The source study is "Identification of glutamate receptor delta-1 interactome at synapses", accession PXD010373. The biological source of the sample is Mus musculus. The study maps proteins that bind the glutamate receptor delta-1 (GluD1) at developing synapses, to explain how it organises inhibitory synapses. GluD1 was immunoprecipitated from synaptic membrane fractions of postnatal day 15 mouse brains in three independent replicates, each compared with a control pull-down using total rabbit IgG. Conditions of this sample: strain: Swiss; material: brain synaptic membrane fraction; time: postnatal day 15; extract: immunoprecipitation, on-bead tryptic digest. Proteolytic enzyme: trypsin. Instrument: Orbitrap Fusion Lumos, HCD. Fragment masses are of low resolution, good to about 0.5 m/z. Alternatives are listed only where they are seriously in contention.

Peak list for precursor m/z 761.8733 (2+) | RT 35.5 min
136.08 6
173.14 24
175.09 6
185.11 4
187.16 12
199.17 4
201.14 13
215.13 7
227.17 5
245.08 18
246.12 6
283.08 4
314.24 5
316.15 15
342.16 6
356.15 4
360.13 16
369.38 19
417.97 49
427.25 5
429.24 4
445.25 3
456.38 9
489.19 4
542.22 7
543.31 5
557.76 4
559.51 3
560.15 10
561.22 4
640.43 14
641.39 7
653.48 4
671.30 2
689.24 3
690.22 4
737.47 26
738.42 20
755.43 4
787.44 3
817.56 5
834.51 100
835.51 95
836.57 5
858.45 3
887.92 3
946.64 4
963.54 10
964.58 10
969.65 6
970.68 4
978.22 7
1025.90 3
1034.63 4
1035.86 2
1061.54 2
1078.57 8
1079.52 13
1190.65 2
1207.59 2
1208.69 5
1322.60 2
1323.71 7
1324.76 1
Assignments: 175.09 y1 | 456.38 y4 | 543.31 y5 | 640.43 y6 | 737.47 y7 | 369.38 y7 2+ | 834.51 y8 | 417.97 y8 2+ | 963.54 y9 | 1078.57 y10 | 1207.59 y11 | 1322.60 y12 | 201.14 b2 | 316.15 b3 | 445.25 b4 | 560.15 b5 | 689.24 b6 | 342.16 y3-NH3 | 817.56 y8-NH3 | 1061.54 y10-NH3 | 1190.65 y11-NH3 | 427.25 b4-H2O | 542.22 b5-H2O | 671.30 b6-H2O | 173.14 a2 | 561.22 b5 13C | 641.39 y6 13C
Best candidate: SLDEDEPPPSPLAR
Probability correct: 99%
Not ruled out: n/a
Elemental formula: C65H103N17O25 | Calculated mass: 1521.7311 Da | Error: +0.6 ppm | Explained intensity: 53% | Cleavages seen: 10 of 13 | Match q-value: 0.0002 | From protein: Sterile alpha motif domain-containing protein 14 (Samd14, Q8K070) | Location: 108-121 | Precursor neutral mass: 1521.732 Da | Residues whose order the peaks leave open: S1-L2, P11-A13